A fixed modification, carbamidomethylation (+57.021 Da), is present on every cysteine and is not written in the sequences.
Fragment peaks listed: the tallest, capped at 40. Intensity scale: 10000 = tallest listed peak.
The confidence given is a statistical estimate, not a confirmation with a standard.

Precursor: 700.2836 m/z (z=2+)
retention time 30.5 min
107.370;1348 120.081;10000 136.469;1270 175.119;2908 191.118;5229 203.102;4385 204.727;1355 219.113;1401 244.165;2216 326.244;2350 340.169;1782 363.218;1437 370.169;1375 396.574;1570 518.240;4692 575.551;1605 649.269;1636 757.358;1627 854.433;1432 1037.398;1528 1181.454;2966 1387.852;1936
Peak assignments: y1 +R = 175.12; y4 +PMD = 518.24; y9 = 1037.40; y11 +GS = 1181.45; b2 +FA = 219.11; a2 = 191.12; imm. F = 120.08
Leading candidate: FAGSSDDAMPMDR (90%)
Mods: none
Formula: C56H86N16O22S2
Monoisotopic mass: 1398.5544 Da
Precursor error: -1.3 ppm
Intensity explained: 51%
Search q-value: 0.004
Neutral mass: 1398.553 Da

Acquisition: Protease used: trypsin. The spectra come from Q Exactive HF, and fragmentation was by HCD.